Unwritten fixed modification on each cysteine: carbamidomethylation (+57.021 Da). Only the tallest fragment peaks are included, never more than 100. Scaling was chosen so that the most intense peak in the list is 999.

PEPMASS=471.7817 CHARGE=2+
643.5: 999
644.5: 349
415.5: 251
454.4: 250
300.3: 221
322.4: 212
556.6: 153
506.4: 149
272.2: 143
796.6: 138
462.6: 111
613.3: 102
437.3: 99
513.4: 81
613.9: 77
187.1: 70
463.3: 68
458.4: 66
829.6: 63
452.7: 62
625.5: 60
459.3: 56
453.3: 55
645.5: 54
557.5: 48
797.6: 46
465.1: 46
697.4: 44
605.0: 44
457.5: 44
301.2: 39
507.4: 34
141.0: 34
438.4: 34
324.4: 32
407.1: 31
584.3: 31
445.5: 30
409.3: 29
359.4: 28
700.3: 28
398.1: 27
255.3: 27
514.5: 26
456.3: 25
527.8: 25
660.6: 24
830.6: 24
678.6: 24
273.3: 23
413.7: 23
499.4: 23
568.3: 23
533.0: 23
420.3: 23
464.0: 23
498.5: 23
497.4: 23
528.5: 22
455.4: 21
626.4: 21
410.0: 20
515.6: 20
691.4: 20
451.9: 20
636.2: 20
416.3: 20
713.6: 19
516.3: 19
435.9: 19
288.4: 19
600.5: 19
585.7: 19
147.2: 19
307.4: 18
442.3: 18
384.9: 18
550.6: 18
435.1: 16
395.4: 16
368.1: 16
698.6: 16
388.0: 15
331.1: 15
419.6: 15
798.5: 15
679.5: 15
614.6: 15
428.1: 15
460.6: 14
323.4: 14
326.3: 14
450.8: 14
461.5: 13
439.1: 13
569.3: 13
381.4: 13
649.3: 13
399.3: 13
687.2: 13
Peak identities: 272.2: a2; 300.3: b2; 322.4: y5^2; 359.4: y3; 409.3: a3; 415.5: y6^2; 437.3: b3; 438.4: b3 isotope; 462.6: p-18^2; 506.4: y4; 507.4: y4 isotope; 584.3: b4; 625.5: y5-18; 643.5: y5; 644.5: y5 isotope; 697.4: b5; 796.6: b6; 797.6: b6 isotope; 829.6: y6; 830.6: y6 isotope
Sequence: LWHFLVK
Certainty: very strong
Molecular formula: C49H71N11O8 | Theoretical neutral mass: 941.5487 Da | Precursor mass error: +0.1 ppm | Share of listed intensity explained: 54% | Cleavages seen: 6 of 6 | Species: Mus musculus | Neutral mass: 941.549 Da | Stretches of unproven order: none

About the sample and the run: Organism: Mus musculus. Sample conditions: run type: fraction series; material: brain; extract: whole proteome, in-gel tryptic digest; fraction: 1. Proteolysis was carried out with trypsin. Fragmentation was carried out by CID, with LTQ Orbitrap as the instrument. Fragment masses are of low resolution, good to about 0.5 m/z.